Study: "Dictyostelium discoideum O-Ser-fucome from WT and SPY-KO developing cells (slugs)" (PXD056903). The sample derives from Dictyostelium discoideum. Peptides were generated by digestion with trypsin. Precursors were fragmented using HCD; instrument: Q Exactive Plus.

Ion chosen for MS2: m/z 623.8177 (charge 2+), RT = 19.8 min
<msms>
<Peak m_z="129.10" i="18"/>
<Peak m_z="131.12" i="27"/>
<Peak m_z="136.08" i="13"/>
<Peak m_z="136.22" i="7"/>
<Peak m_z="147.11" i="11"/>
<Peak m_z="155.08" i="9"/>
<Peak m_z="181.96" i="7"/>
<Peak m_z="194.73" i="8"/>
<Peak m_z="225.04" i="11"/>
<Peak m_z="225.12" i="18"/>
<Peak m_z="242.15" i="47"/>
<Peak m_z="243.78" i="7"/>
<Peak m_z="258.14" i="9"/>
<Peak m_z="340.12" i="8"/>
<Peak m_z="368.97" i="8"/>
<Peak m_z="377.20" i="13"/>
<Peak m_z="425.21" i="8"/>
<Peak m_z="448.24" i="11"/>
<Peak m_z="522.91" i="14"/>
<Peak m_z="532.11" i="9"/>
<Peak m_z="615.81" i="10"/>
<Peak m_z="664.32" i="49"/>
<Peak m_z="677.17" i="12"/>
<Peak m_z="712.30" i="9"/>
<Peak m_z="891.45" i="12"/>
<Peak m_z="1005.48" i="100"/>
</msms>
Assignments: 147.11 y_1+ +K, 377.20 y_3+ +TE, 448.24 y_4+ +A, 664.32 y_6+ +TD, 891.45 y_8+ +NI, 1005.48 y_9+ +N, 242.15 b_2+ +IQ, 129.10 y_1-H2O+, 258.14 y_2-H2O+, 225.12 b_2-NH3+
Rank 1: IQNNITDATEK (very high, 99%)
Calculated mass: 1245.6201 Da
Mass error: +0.6 ppm
Intensity explained: 63%
Backbone bonds with an ion: 6 of 10
Protein match: Rho GTPase-activating protein gacC (gacC, Q54PG5)
Taxon: Dictyostelium discoideum
Observed mass: 1245.621 Da
Stretches of unproven order: I1-Q2, N4-I5, T6-D7, T9-E10